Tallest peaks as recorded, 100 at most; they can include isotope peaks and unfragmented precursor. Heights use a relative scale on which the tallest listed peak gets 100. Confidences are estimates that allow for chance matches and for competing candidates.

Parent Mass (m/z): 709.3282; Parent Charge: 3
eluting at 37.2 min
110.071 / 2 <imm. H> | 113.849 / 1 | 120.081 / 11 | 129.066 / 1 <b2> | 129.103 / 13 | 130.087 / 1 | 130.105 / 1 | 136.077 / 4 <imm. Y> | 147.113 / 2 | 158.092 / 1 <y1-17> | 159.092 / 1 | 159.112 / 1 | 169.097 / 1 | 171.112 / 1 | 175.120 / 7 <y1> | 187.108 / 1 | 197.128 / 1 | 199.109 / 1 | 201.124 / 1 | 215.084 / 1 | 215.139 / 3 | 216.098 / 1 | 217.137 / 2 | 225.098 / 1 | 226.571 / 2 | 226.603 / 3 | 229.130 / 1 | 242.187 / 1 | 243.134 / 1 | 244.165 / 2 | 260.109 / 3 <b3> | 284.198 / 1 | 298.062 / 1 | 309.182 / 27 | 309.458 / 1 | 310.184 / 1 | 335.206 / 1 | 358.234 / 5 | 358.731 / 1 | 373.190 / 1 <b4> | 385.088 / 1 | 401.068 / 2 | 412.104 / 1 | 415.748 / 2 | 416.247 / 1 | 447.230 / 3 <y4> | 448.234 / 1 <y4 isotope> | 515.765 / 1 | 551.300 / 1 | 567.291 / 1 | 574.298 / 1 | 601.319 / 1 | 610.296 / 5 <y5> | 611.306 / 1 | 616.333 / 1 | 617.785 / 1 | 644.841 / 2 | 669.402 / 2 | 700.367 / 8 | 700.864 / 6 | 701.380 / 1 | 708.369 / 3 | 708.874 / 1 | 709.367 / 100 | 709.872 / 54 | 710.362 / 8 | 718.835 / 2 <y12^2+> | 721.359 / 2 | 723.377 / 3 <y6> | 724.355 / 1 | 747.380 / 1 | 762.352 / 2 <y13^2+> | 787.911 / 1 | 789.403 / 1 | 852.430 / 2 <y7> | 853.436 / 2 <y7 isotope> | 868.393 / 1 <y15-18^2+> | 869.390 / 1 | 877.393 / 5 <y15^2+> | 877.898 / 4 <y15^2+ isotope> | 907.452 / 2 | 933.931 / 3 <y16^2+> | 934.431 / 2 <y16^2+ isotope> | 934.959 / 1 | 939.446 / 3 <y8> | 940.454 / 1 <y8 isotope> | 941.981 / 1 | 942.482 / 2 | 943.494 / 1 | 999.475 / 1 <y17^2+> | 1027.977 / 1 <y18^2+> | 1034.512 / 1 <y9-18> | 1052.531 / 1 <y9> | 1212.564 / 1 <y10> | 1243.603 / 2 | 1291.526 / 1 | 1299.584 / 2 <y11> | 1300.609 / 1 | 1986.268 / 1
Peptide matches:
  AGMITESHSC(+57.02)LSELYSGQR	0.99
Modified residues: carbamidomethylation on C10; Formula: C87H140N26O32S2; Theoretical neutral mass: 2124.9568 Da; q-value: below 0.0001; Precursor neutral mass: 2124.963 Da; Order taken from the database: T5-E6, S16-Q18

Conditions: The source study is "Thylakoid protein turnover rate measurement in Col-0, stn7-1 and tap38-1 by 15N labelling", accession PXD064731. The sample derives from Arabidopsis thaliana. Experimental condition: strain: Col-0; genotype: wild type; treatment: 15N metabolic labelling. The digest was prepared with trypsin. MS/MS on Orbitrap Exploris 240, fragmentation by HCD.